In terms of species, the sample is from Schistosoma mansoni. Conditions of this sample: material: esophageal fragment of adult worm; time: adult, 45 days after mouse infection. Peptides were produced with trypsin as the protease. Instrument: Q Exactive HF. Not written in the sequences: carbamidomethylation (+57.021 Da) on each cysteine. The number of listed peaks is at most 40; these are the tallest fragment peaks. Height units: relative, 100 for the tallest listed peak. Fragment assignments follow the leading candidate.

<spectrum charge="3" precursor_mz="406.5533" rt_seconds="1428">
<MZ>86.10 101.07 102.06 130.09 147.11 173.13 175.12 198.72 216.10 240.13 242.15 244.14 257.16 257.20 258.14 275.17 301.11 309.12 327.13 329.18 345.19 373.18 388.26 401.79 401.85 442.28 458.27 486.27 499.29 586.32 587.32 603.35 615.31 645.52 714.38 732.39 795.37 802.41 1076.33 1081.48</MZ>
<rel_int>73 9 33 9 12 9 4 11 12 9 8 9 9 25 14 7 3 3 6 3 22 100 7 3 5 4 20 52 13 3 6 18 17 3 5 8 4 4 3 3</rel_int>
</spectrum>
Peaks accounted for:
86.10,immonium L/I
101.07,immonium Q
102.06,immonium E
130.09,y(1)-NH3
147.11,y(1)
216.10,int. SQ
242.15,int. QI
244.14,b(2)
257.16,y(2)-H2O
258.14,y(2)-NH3
275.17,y(2)
329.18,int. SQI
345.19,a(3)
373.18,b(3)
388.26,y(3)
458.27,a(4)
486.27,b(4)
499.29,y(4)-NH3
586.32,y(5)-NH3
587.32,a(5)
603.35,y(5)
615.31,b(5)
714.38,y(6)-H2O
732.39,y(6)
Likeliest peptide: RSEIESQIQK [0.99]
Modified residues: none
Monoisotopic mass: 1216.6412 Da
Matched intensity: 83%
Cleavages seen: 7 of 9
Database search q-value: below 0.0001
Precursor neutral mass: 1216.638 Da
Stretches of unproven order: R1-S2, S6-Q7